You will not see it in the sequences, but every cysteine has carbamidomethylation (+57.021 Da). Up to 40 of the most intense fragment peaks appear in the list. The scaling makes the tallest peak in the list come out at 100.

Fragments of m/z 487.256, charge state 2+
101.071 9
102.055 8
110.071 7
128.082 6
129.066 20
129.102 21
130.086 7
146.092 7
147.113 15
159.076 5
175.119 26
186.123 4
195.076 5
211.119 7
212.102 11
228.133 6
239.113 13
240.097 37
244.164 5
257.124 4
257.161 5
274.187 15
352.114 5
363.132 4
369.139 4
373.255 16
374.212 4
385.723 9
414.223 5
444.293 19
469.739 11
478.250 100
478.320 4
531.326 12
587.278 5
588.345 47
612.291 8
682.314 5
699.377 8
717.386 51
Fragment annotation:
m/z 175.119: y1
m/z 274.187: y2
m/z 373.255: y3
m/z 444.293: y4
m/z 531.326: y5
m/z 588.345: y6
m/z 717.386: y7
m/z 257.124: b2
m/z 257.161: y2-17
m/z 699.377: y7-18
m/z 414.223: y8-18^2+
m/z 239.113: b2-18
m/z 240.097: b2-17
m/z 369.139: b3-17
m/z 682.314: b7-18
m/z 101.071: a1
m/z 478.250: precursor-18^2+
m/z 159.076: int(SA)
m/z 102.055: immonium E
Candidate: QQEGSAVVR [99%]
Modified residues: none
Theoretical neutral mass: 972.4989 Da
Share of listed intensity explained: 69%
Measured neutral mass: 972.497 Da

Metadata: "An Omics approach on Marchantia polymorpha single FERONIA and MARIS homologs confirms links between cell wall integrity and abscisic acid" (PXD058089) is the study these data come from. Sampled organism(s): Marchantia polymorpha. Sample details: run type: fraction series; material: thallus with rhizoids; pooled conditions: Tak-1, Tak-2, Mpfer-1, Mpmri-1; extract: strong cation exchange fractionation; fraction: SCX fraction 5. Enzyme: trypsin. The instrument in this experiment was Q Exactive Plus; ions were fragmented by HCD.